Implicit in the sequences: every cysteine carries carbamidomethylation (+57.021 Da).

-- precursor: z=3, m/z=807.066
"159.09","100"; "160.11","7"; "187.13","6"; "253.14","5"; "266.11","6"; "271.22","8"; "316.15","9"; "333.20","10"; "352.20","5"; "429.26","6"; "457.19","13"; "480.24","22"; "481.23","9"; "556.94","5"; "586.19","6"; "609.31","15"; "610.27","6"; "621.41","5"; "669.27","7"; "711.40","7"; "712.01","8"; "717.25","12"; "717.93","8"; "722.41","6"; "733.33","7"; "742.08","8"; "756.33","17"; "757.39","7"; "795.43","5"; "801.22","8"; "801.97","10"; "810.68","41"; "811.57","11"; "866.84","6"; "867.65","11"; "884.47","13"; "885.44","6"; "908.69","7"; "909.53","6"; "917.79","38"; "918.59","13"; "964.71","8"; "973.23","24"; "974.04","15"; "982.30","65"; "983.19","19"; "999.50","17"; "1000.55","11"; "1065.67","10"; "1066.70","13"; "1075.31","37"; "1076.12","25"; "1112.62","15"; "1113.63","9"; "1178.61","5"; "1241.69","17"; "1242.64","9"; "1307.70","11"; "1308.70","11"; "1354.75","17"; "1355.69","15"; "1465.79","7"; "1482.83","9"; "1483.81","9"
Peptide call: (+27.99)-ELWETLHQLEIDKFEFGEK, 0.75
Precursor neutral mass: 2418.176 Da
Fragment annotation: 333.20 = y3, 480.24 = y4, 609.31 = y5, 756.33 = y6, 884.47 = y7, 999.50 = y8, 1112.62 = y9, 556.94 = y9++, 1241.69 = y10, 621.41 = y10++, 1354.75 = y11, 1482.83 = y12, 742.08 = y12++, 810.68 = y13++, 866.84 = y14++, 917.79 = y15++, 982.30 = y16++, 1075.31 = y17++, 717.25 = y17+++, 271.22 = b2, 457.19 = b3, 586.19 = b4, 1178.61 = b9, 1307.70 = b10, 316.15 = y3-NH3, 1465.79 = y12-NH3, 908.69 = y15-H2O++, 973.23 = y16-H2O++, 253.14 = b2-H2O, 429.26 = a3, 159.09 = immonium W, 481.23 = y4 iso1, 610.27 = y5 iso1, 757.39 = y6 iso1, 885.44 = y7 iso1, 1000.55 = y8 iso1, 1113.63 = y9 iso1, 1242.64 = y10 iso1, 1308.70 = b10 iso1, 1355.69 = y11 iso1, 1483.81 = y12 iso1

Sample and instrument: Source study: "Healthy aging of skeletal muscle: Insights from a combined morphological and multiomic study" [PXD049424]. Organism of origin: Homo sapiens. Conditions of this sample: material: skeletal muscle biopsy; clinical group: healthy (no neuromuscular disorder); extract: whole tissue protein lysate, tryptic digest. The proteins had been digested by trypsin. Measured on Orbitrap Fusion Lumos (HCD). Fragments were measured at unit resolution, so match them within 0.5 m/z.